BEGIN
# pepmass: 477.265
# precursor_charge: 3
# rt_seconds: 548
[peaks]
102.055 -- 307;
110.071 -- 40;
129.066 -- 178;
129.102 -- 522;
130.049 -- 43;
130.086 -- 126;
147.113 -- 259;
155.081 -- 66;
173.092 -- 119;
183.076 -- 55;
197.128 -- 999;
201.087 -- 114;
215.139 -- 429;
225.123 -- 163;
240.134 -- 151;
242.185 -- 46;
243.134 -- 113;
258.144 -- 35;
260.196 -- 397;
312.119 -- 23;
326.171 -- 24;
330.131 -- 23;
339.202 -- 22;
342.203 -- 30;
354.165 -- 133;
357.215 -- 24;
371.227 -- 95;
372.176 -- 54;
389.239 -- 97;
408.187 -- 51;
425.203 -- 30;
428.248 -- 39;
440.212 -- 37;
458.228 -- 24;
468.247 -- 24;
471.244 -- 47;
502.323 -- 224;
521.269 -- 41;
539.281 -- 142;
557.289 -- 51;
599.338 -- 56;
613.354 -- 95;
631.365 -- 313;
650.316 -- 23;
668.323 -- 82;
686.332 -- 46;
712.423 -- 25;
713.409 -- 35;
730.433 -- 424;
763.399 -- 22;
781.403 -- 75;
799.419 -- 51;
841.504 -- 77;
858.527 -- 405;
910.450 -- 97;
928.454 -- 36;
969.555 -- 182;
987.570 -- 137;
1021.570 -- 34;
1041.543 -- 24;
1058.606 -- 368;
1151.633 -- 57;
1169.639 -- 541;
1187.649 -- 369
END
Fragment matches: 147.113 (y1 +K), 260.196 (y2 +L), 389.239 (y3 +E), 502.323 (y4 +L), 631.365 (y5 +E), 730.433 (y6 +V), 858.527 (y7 +K), 987.570 (y8 +E), 1058.606 (y9 +A), 1187.649 (y10 +E), 243.134 (b2 +EI), 372.176 (b3 +E), 799.419 (b7), 928.454 (b8 +E), 1041.543 (b9 +L), 129.102 (y1-18), 130.086 (y1-17), 242.185 (y2-18), 371.227 (y3-18), 613.354 (y5-18), 712.423 (y6-18), 713.409 (y6-17), 841.504 (y7-17), 969.555 (y8-18), 1169.639 (y10-18), 225.123 (b2-18), 354.165 (b3-18), 425.203 (b4-18), 781.403 (b7-18), 910.450 (b8-18), 102.055 (a1), 215.139 (a2), 173.092 (internal EA-28), 183.076 (internal EA-18), 201.087 (internal EA), 240.134 (internal EK-18), 258.144 (internal EK), 312.119 (internal EAE-18), 330.131 (internal EAE), 339.202 (internal EKV-18), 342.203 (internal VEL), 357.215 (internal EKV), 428.248 (internal AEKV), 471.244 (internal VELE)
Top hit: EIEAEKVELELK
Confidence: secure
Monoisotopic mass: 1428.7712 Da; Intensity explained: 77%; Measured neutral mass: 1428.773 Da

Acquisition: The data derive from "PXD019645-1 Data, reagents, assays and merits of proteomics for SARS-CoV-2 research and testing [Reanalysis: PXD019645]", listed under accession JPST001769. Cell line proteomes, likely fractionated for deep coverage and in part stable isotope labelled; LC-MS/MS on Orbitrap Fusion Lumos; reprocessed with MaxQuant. Protease: trypsin. The mass spectrometer was Orbitrap Fusion Lumos.